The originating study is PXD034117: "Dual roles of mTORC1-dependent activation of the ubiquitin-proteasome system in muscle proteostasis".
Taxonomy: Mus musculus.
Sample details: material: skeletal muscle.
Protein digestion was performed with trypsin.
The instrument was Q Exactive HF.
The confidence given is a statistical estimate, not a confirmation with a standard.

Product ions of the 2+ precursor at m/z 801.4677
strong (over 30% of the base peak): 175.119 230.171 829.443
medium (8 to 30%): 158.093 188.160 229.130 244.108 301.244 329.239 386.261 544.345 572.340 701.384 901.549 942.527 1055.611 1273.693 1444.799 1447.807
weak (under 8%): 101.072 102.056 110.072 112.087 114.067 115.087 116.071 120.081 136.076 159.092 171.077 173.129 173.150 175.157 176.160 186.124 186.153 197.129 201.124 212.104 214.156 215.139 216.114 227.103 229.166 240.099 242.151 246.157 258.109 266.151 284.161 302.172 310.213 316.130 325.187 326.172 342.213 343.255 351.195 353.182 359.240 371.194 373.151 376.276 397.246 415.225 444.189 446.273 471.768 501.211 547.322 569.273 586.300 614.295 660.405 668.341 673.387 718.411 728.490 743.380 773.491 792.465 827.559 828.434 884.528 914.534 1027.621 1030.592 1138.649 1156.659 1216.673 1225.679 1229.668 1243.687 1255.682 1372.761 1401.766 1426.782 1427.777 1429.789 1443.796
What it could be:
1. [TMT6plex]-VGWEQLLTSIAR (confidence 0.99)
PTMs: a TMT 6/10/11-plex tag on the N-terminus | Formula: C70[13C]4H121N18[15N]O20 | Share of listed intensity explained: 75% | Bonds covered: 11 of 11 | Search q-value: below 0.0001 | Source protein: Alpha-actinin-3 (Actn3, O88990) | Organism: Mus musculus | Residues whose order the peaks leave open: none
What each peak is: imm(Q) (101.072); imm(E) (102.056); imm(R-NH3) (112.087); y1-NH3 (158.093); imm(W) (159.092); int(SI-CO) (173.129); y1 (175.119); int(LT-H2O) (197.129); int(SI) (201.124); int(QL-CO) (214.156); int(LT) (215.139); int(GW-CO) (216.114); y2-NH3 (229.130); whole tag (230.171); int(EQ-H2O) (240.099); int(QL) (242.151); int(GW) (244.108); y2 (246.157); int(EQ) (258.109); int(LTS-H2O) (284.161); a1 (301.244); int(LTS) (302.172); int(WE) (316.130); b1 (329.239); y3-NH3 (342.213); int(EQL-H2O) (353.182); y3 (359.240); int(EQL) (371.194); int(GWE) (373.151); b2 (386.261); int(WEQ) (444.189); y4 (446.273); int(GWEQ) (501.211); a3 (544.345); y5 (547.322); b3 (572.340); y6 (660.405); a4 (673.387); b4 (701.384); y7 (773.491); prec-H2O 2+ (792.465); b5 (829.443); y8-NH3 (884.528); y8 (901.549); a6 (914.534); b6 (942.527); a7 (1027.621); y9 (1030.592); b7 (1055.611); b8-H2O (1138.649); b8 (1156.659); y10 (1216.673); b9-H2O (1225.679); b9 (1243.687); y11-H2O (1255.682); y11 (1273.693)